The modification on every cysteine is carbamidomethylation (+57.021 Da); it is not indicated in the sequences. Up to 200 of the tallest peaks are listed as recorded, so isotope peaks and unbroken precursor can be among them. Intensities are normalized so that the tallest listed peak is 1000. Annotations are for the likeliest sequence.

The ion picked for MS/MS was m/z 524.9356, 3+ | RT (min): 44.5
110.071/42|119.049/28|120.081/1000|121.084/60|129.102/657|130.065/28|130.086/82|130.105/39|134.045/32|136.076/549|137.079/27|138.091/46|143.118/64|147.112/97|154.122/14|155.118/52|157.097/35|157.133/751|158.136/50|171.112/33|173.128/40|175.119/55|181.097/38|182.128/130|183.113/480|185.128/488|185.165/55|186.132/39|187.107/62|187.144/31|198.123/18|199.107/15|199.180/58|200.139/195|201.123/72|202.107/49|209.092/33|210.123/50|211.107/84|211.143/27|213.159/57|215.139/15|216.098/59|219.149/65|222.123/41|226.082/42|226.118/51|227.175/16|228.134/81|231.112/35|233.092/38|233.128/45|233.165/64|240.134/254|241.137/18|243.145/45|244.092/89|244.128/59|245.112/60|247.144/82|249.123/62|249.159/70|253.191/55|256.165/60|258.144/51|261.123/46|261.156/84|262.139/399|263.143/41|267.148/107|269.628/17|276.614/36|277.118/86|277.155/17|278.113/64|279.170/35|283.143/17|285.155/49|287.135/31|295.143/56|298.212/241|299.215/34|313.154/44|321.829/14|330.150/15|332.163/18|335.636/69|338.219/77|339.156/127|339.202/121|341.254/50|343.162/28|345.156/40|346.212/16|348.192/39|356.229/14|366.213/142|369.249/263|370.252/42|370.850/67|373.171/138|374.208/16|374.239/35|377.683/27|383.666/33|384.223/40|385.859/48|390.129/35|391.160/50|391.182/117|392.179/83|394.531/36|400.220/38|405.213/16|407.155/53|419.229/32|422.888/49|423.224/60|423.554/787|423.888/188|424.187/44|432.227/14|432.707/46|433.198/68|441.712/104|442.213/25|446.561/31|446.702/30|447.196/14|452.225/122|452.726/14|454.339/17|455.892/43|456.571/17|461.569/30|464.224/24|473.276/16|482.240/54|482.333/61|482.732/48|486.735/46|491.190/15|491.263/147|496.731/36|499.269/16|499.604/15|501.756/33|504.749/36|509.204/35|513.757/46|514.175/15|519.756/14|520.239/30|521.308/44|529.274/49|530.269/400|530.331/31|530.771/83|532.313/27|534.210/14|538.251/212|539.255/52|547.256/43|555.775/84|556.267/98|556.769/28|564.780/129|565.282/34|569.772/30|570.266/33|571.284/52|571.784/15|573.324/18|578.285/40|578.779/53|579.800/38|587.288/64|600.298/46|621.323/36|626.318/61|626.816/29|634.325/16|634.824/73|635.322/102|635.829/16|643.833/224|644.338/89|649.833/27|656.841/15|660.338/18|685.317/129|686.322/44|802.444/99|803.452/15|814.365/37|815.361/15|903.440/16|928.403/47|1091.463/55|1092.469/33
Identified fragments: 134.045 (y1); 262.139 (y2); 391.182 (y3); 538.251 (y4); 269.628 (y4++); 685.317 (y5); 343.162 (y5++); 814.365 (y6); 928.403 (y7); 1091.463 (y8); 185.128 (b2); 298.212 (b3); 369.249 (b4); 482.333 (b5); 244.128 (y2-H2O); 245.112 (y2-NH3); 373.171 (y3-H2O); 520.239 (y4-H2O); 157.133 (a2); 341.254 (a4); 454.339 (a5); 348.192 (internal-ALY); 391.160 (internal-NEF); 405.213 (internal-FEK); 407.155 (internal-YNE); 424.187 (internal-EFF); 120.081 (immonium F); 136.076 (immonium Y); 121.084 (immonium F 13C); 137.079 (immonium Y 13C); 158.136 (a2 13C); 186.132 (b2 13C); 263.143 (y2 13C); 299.215 (b3 13C); 370.252 (b4 13C); 539.255 (y4 13C); 686.322 (y5 13C); 815.361 (y6 13C); 1092.469 (y8 13C)
Top hit: AIIALYNEFFEKD
Estimated confidence: high
Next best: none close
Formula: C75H109N15O22
Theoretical neutral mass: 1571.7872 Da
Precursor mass error: -1.4 ppm
Explained intensity: 34%
Cleavages seen: 11 of 12
Protein's organism: Thermoclostridium stercorarium

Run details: Conditions of this sample: organism: SEM1b microbial consortium (Ruminiclostridium thermocellum, Coprothermobacter proteolyticus, Methanothermobacter thermautotrophicus and others); material: cells from culture; medium: spruce cellulose medium; time: 18 h. Protease used: trypsin. MS2 spectra: HCD, acquired on Q Exactive.